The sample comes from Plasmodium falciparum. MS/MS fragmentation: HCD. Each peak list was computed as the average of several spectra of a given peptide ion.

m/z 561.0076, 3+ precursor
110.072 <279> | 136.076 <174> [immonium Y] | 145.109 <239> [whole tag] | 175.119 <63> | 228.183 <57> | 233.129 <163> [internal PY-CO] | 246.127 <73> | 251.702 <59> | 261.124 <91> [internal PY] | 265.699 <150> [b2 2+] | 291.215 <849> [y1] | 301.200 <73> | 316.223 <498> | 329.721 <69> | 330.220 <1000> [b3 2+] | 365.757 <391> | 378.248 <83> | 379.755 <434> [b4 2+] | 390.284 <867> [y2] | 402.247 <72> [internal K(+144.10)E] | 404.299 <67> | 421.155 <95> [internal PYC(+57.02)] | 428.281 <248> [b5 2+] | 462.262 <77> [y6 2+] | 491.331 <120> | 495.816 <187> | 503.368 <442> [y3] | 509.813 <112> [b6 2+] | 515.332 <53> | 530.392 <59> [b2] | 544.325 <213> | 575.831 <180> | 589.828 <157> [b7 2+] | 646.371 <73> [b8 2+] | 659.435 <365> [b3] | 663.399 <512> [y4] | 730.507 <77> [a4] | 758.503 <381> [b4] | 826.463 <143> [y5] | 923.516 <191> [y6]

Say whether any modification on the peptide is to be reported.
Yes, record an iTRAQ 4-plex tag on the N-terminus, an iTRAQ 4-plex tag on K2, carbamidomethylation on C7 and an iTRAQ 4-plex tag on K10.

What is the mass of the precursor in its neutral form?
From (m/z − 1.00728) × 3 we get 1680.001 Da.

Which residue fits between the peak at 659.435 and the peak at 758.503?
A residue mass of 99.068, that of valine (V), matches the observed gap of 99.068.

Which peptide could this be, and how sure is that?
1) (+144.10)-LK(+144.10)EVPYC(+57.02)IVK(+144.10): 99%

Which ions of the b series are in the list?
b2, b3, b4, b5, b6, b7 and b8.

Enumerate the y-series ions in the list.
y1, y2, y3, y4, y5 and y6.

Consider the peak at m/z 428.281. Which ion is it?
m/z 428.281: b5 2+, the first 5 residues (LKEVP), charge 2+.